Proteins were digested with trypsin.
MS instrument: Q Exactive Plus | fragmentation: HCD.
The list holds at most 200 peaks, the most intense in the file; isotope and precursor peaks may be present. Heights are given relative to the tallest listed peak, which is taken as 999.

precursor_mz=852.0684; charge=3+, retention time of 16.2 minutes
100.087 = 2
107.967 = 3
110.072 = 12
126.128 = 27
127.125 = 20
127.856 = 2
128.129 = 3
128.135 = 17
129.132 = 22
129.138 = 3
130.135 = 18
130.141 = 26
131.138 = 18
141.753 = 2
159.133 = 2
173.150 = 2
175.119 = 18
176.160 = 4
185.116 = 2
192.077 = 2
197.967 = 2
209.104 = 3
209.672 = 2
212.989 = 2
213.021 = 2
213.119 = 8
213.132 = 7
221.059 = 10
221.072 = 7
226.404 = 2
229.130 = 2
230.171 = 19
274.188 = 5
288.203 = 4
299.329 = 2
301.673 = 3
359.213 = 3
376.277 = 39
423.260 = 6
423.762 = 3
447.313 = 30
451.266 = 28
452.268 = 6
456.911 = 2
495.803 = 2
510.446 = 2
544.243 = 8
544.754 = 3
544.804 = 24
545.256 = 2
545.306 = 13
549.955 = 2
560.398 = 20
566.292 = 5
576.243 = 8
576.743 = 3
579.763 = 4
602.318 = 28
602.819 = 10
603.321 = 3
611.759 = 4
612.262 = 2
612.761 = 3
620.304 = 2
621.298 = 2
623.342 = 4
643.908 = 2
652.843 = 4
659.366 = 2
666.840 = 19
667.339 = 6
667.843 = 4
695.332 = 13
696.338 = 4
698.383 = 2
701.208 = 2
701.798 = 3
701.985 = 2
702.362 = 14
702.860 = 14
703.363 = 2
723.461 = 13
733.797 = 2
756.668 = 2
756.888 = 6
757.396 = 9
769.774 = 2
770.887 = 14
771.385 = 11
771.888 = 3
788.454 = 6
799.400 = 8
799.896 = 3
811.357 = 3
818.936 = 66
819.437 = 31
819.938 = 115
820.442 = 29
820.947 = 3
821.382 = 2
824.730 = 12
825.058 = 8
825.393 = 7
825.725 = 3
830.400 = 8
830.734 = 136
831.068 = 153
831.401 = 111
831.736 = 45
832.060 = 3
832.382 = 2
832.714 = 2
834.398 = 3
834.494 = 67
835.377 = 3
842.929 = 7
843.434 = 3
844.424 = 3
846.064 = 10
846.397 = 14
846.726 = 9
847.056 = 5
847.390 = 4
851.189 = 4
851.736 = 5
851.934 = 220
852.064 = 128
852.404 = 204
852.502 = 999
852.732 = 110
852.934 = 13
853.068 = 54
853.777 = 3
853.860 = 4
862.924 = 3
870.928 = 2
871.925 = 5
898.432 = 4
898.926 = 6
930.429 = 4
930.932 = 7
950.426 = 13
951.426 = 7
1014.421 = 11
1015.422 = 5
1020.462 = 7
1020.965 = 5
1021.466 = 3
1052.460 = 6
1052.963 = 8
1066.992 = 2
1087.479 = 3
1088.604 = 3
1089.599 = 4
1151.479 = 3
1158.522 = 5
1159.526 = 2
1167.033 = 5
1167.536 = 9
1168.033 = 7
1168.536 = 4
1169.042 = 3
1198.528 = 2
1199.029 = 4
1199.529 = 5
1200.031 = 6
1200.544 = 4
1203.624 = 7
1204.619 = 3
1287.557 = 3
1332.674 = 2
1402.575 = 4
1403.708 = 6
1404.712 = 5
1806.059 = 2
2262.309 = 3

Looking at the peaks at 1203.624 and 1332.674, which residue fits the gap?
Observed difference: 129.050. Matching residue: glutamate (E). Residue mass: 129.043.

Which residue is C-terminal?
R (arginine).

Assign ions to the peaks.
* 175.119 = y1 +R
* 288.203 = y2 +L
* 451.266 = y3 +Y
* 566.292 = y4 +D
* 695.332 = y5 +E
* 1014.421 = y8 +GM[Oxidation]D
* 1151.479 = y9 +H
* 576.243 = y9++
* 611.759 = y10++ +A
* 733.797 = y12++ +DE
* 359.213 = b1 +[TMT6plex]-E
* 423.260 = b3++ +K[TMT6plex]E
* 1088.604 = b6 +AGD
* 544.804 = b6++
* 1203.624 = b7 +D
* 602.318 = b7++
* 1332.674 = b8 +E
* 666.840 = b8++
* 1403.708 = b9 +A
* 702.362 = b9++
* 770.887 = b10++ +H
* 799.400 = b11++ +G
* 930.429 = b13++ +M[Oxidation]D
* 1052.460 = b15++ +ED
* 950.426 = y8-CH4SO
* 1087.479 = y9-CH4SO
* 544.243 = y9-CH4SO++
* 1158.522 = y10-CH4SO
* 579.763 = y10-CH4SO++
* 1287.557 = y11-CH4SO
* 701.798 = y12-CH4SO++
* 830.734 = precursor-CH4SO+++
* 846.064 = precursor-H2O+++
* 852.064 = precursor+++
* 110.072 = Imm-H
* 230.171 = cleaved tag
* 126.128 = tag reporter
* 127.125 = tag reporter
* 128.129 = tag reporter
* 128.135 = tag reporter
* 129.132 = tag reporter
* 129.138 = tag reporter
* 130.135 = tag reporter
* 130.141 = tag reporter
* 131.138 = tag reporter
* 423.762 = b3++ M+1
* 452.268 = y3 M+1
* 545.306 = b6++ M+1
* 576.743 = y9++ M+1
* 602.819 = b7++ M+1
* 603.321 = b7++ M+2
* 612.262 = y10++ M+1
* 612.761 = y10++ M+2
* 667.339 = b8++ M+1
* 667.843 = b8++ M+2
* 696.338 = y5 M+1
* 702.860 = b9++ M+1
* 703.363 = b9++ M+2
* 771.385 = b10++ M+1
* 771.888 = b10++ M+2
* 799.896 = b11++ M+1
* 831.068 = precursor-CH4SO+++ M+1
* 831.401 = precursor-CH4SO+++ M+2
* 831.736 = precursor-CH4SO+++ M+3
* 846.397 = precursor-H2O+++ M+1
* 846.726 = precursor-H2O+++ M+2
* 847.056 = precursor-H2O+++ M+3
* 852.404 = precursor+++ M+1
* 852.732 = precursor+++ M+2
* 853.068 = precursor+++ M+3
* 930.932 = b13++ M+1
* 951.426 = y8-CH4SO M+1
* 1015.422 = y8 M+1
* 1052.963 = b15++ M+1
* 1159.526 = y10-CH4SO M+1
* 1204.619 = b7 M+1
* 1404.712 = b9 M+1

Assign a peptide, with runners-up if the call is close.
[TMT6plex]-EK[TMT6plex]EAGDDEAHGM[Oxidation]DEDYLR
Probability: 0.99

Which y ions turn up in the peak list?
y1, y2, y3, y4, y5, y8, y9, y10 and y12.

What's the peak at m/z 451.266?
m/z 451.266 is y3: the last 3 residues (YLR), charge 1+.